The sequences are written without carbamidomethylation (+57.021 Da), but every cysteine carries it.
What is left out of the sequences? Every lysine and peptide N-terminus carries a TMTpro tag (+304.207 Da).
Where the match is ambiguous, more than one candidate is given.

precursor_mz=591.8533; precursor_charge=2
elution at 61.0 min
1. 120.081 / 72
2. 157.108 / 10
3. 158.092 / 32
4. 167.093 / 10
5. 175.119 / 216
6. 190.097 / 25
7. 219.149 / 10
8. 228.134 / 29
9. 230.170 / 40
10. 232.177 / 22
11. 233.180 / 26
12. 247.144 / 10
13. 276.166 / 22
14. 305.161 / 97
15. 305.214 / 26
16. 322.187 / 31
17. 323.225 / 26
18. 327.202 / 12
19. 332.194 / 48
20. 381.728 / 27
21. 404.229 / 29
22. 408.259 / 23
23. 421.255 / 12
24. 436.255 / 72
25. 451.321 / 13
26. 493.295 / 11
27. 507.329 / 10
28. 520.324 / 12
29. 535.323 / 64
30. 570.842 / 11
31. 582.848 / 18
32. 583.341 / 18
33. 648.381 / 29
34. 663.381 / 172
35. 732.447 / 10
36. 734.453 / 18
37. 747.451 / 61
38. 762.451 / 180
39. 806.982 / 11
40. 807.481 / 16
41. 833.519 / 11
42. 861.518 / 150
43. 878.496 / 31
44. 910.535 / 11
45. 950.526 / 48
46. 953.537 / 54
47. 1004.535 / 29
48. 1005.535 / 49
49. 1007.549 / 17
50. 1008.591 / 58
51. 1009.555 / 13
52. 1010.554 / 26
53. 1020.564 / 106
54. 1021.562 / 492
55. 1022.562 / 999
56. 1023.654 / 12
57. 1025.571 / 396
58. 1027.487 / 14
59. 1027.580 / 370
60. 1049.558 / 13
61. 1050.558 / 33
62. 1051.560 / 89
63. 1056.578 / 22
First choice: MVQVVFR (confidence 99%)
Modified residues: only the fixed ones
Monoisotopic mass: 1181.6915 Da
Error: +0.4 ppm
Matched intensity: 31%
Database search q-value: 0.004
Protein: Lysophosphatidic acid phosphatase type 6 (Acp6, Q8BP40)
Measured neutral mass: 1181.692 Da
Residues whose order the peaks leave open: none
Peak labels:
1. 120.081 / 72 Imm-F
2. 157.108 / 10 y_1-18
3. 158.092 / 32 y_1-17
4. 167.093 / 10 ?
5. 175.119 / 216 y_1
6. 190.097 / 25 ?
7. 219.149 / 10 ?
8. 228.134 / 29 ?
9. 230.170 / 40 ?
10. 232.177 / 22 ?
11. 233.180 / 26 ?
12. 247.144 / 10 ?
13. 276.166 / 22 ?
14. 305.161 / 97 y_2-17
15. 305.214 / 26 intact tag
16. 322.187 / 31 y_2
17. 323.225 / 26 ?
18. 327.202 / 12 internal-VQV
19. 332.194 / 48 ?
20. 381.728 / 27 ?
21. 404.229 / 29 y_3-17
22. 408.259 / 23 a_1
23. 421.255 / 12 y_3
24. 436.255 / 72 b_1
25. 451.321 / 13 ?
26. 493.295 / 11 ?
27. 507.329 / 10 a_2
28. 520.324 / 12 y_4
29. 535.323 / 64 b_2
30. 570.842 / 11 ?
31. 582.848 / 18 prec-18^2
32. 583.341 / 18 prec-17^2
33. 648.381 / 29 y_5
34. 663.381 / 172 b_3
35. 732.447 / 10 ?
36. 734.453 / 18 a_4
37. 747.451 / 61 y_6
38. 762.451 / 180 b_4
39. 806.982 / 11 ?
40. 807.481 / 16 ?
41. 833.519 / 11 a_5
42. 861.518 / 150 b_5
43. 878.496 / 31 ?
44. 910.535 / 11 ?
45. 950.526 / 48 ?
46. 953.537 / 54 ?
47. 1004.535 / 29 ?
48. 1005.535 / 49 ?
49. 1007.549 / 17 ?
50. 1008.591 / 58 b_6
51. 1009.555 / 13 ?
52. 1010.554 / 26 ?
53. 1020.564 / 106 ?
54. 1021.562 / 492 ?
55. 1022.562 / 999 ?
56. 1023.654 / 12 ?
57. 1025.571 / 396 ?
58. 1027.487 / 14 ?
59. 1027.580 / 370 ?
60. 1049.558 / 13 ?
61. 1050.558 / 33 ?
62. 1051.560 / 89 ?
63. 1056.578 / 22 ?

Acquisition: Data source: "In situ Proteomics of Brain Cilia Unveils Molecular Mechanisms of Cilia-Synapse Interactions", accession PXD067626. Sample species: Mus musculus. Sample conditions: extract: streptavidin-enriched biotinylated proteins; fraction: fraction 11. Digestion: trypsin. MS2 fragmentation method: HCD.